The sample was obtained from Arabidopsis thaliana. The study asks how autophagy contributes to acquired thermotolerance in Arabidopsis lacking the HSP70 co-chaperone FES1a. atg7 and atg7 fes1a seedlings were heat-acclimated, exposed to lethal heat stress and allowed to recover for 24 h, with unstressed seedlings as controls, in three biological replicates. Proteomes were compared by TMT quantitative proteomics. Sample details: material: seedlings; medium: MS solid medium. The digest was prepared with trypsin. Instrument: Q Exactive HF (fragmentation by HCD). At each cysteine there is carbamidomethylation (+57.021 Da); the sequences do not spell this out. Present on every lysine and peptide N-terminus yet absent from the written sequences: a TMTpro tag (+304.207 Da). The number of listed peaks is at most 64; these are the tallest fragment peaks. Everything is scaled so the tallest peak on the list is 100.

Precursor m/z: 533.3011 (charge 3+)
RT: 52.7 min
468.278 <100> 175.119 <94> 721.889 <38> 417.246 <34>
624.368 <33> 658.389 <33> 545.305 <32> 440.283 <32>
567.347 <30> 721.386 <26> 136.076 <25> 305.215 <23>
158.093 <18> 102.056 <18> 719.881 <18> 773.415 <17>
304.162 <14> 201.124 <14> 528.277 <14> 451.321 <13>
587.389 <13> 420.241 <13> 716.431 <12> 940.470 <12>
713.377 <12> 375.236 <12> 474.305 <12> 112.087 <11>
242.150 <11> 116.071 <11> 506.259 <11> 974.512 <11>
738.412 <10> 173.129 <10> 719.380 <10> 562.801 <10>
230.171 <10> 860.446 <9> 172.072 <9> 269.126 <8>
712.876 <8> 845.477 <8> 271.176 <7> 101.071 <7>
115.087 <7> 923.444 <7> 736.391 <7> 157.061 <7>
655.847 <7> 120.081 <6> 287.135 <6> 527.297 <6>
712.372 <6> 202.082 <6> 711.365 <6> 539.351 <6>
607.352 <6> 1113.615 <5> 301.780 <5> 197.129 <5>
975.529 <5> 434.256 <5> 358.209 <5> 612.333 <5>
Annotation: imm(E) at 102.056, imm(R-NH3) at 112.087, imm(Y) at 136.076, y1-NH3 at 158.093, int. SL-CO at 173.129, y1 at 175.119, int. SL at 201.124, y2-NH3 at 271.176, whole tag at 305.215, y3-NH3 at 358.209, y3 at 375.236, a1 at 440.283, b1 at 468.278, y4 at 474.305, b5++ at 506.259, parent-H2O+++ at 527.297, b6++ at 562.801, y5 at 587.389, b2-NH3 at 607.352, b7++ at 612.333, b8++ at 655.847, y6 at 716.431, b3-NH3 at 736.391, y7 at 845.477, y8 at 974.512
Assignment: YREEELVSLR, 99%
Mods: only the fixed ones | Mass error: +1.2 ppm | Matched intensity: 48% | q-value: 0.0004 | Order not fixed by the main ion series: none